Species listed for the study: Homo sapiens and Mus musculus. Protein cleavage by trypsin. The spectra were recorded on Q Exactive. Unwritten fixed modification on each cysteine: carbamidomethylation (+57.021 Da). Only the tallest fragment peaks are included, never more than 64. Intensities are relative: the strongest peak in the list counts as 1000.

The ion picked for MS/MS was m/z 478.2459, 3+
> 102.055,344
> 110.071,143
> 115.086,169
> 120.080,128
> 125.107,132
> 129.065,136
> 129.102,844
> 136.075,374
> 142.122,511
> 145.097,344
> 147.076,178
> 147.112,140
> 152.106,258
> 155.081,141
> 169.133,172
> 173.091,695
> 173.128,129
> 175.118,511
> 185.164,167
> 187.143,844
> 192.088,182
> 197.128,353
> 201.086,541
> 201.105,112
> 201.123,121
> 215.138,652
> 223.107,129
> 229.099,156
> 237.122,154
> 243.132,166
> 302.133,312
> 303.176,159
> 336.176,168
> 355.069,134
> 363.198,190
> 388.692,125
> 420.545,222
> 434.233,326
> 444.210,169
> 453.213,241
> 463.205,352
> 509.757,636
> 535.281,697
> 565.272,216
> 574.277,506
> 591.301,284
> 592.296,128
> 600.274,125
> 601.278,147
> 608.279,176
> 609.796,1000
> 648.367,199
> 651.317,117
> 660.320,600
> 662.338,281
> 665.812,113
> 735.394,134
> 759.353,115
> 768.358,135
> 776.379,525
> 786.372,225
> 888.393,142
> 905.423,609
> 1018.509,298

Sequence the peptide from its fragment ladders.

Precursor m/z = 478.2459, charge = 3+, neutral mass = 1431.716 Da.

With water plus a proton (19.018) as the starting point, the y ladder from the C-terminus reads:
y1 175.118: +156.100 = R
y2 303.176: +128.058 = Q
y3 463.205: +160.029 = C(+57.02)
y4 591.301: +128.096 = K
y5 662.338: +71.037 = A
y6 776.379: +114.041 = N
y7 905.423: +129.044 = E
y8 1018.509: +113.086 = L/I
Beyond the last y ion, up to the whole peptide (MH+): 414.21 = a gap, left open

Result: <414.21>LENAKCQR, incomplete where a mass is shown. Each L may be isoleucine.

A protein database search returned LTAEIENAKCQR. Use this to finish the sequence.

414.21 Da is LTAE, whose residues add up to 414.211.
Its calculated mass is 1431.714 Da, and the precursor gives 1431.716.

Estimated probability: 99%
Labelled peaks: 102.06 = imm E | 145.10 = internal-TA-CO | 155.08 = internal-TA-H2O | 173.09 = internal-TA | 175.12 = y1+ | 187.14 = a2+ | 197.13 = b2-H2O+ | 201.09 = internal-AE | 215.14 = b2+ | 243.13 = internal-EI | 302.13 = internal-TAE | 303.18 = y2+ | 388.69 = y6++ | 444.21 = y7-H2O++ | 453.21 = y7++ | 463.21 = y3+ | 509.76 = y8++ | 565.27 = y9-H2O++ | 574.28 = y9++ | 591.30 = y4+ | 601.28 = y10-NH3++ | 609.80 = y10++ | 651.32 = y11-H2O++ | 660.32 = y11++ | 662.34 = y5+ | 759.35 = y6-NH3+ | 776.38 = y6+ | 888.39 = y7-NH3+ | 905.42 = y7+ | 1018.51 = y8+